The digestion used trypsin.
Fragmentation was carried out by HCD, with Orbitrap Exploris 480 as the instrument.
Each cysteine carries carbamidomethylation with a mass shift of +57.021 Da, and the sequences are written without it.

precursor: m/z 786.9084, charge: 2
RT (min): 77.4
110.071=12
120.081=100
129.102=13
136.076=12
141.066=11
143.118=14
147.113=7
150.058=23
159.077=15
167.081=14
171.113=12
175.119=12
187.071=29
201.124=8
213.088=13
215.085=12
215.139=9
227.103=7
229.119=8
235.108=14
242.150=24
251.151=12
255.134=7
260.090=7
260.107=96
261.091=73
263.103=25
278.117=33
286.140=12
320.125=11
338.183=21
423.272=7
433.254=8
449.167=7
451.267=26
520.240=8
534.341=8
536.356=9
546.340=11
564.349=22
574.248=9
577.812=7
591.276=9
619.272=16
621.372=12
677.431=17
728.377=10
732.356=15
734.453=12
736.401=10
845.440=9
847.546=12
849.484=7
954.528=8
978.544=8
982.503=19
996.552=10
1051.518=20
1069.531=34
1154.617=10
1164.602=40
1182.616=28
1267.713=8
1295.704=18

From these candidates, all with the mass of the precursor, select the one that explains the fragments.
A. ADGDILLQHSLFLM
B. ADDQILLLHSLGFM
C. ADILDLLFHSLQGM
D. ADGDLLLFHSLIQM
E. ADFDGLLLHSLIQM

Final answer: E, ADFDGLLLHSLIQM. Matched b and y ions per candidate: 2 for A, 2 for B, 2 for C, 9 for D and 12 for E.

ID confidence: 99%
Explained peaks:
imm(H)	110.071
imm(F)	120.081
internal-GL-CO	143.118
y1	150.058
a2	159.077
internal-GL	171.113
b2	187.071
internal-SL	201.124
internal-DF-CO	235.108
internal-IQ	242.150
internal-LH	251.151
y2-H2O	260.107
y2-NH3	261.091
internal-DF	263.103
y2	278.117
internal-DGL	286.140
internal-FDG	320.125
internal-LHS	338.183
b4	449.167
internal-LLHS	451.267
a6	591.276
b6	619.272
y6	728.377
b7	732.356
b8	845.440
b9	982.503
b10-H2O	1051.518
b10	1069.531
a11	1154.617
b11-H2O	1164.602
b11	1182.616
a12	1267.713
b12	1295.704